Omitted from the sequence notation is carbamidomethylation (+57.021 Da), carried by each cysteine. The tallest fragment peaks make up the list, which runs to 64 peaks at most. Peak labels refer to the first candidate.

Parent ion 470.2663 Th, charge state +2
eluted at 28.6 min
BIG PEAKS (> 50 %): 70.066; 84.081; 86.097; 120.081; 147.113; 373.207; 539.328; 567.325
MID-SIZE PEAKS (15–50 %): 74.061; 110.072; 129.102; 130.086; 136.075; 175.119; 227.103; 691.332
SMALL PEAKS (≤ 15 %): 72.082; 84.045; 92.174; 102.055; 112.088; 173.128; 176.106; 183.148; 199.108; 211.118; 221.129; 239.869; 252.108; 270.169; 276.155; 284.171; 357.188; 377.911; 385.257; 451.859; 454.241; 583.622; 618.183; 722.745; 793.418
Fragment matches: 70.066 = imm P, 84.045 = imm E-H2O, 84.081 = imm K-NH3, 86.097 = imm L/I, 102.055 = imm E, 112.088 = imm R-NH3, 129.102 = y1-H2O, 130.086 = y1-NH3, 147.113 = y1, 199.108 = int. EP-CO, 211.118 = b2-NH3, 227.103 = int. EP, 276.155 = y2, 357.188 = b3, 373.207 = y3, 454.241 = b4, 539.328 = a5, 567.325 = b5, 793.418 = b7
Candidate peptides: {"AREPIPEK": "99%"}
Molecular formula: C41H70N12O13
Calculated monoisotopic mass: 938.5185 Da
Mass error: -0.5 ppm
Bond coverage: 5 of 7
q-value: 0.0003
Neutral mass: 938.518 Da
Residues the ladder does not order: A1-E3

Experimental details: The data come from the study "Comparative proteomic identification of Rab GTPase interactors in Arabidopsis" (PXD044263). Species sampled: Arabidopsis thaliana. The sample: strain: Col-0; material: roots; treatment: naphthyl acetic acid; dose: 5 µM; time: 3 days after treatment (17 days growth); medium: 0.3x Murashige and Skoog, 1% sucrose, liquid; extract: anti-GFP co-immunoprecipitation of crosslinked microsomes. The sample was digested using trypsin. What were the spectra measured on? Q Exactive.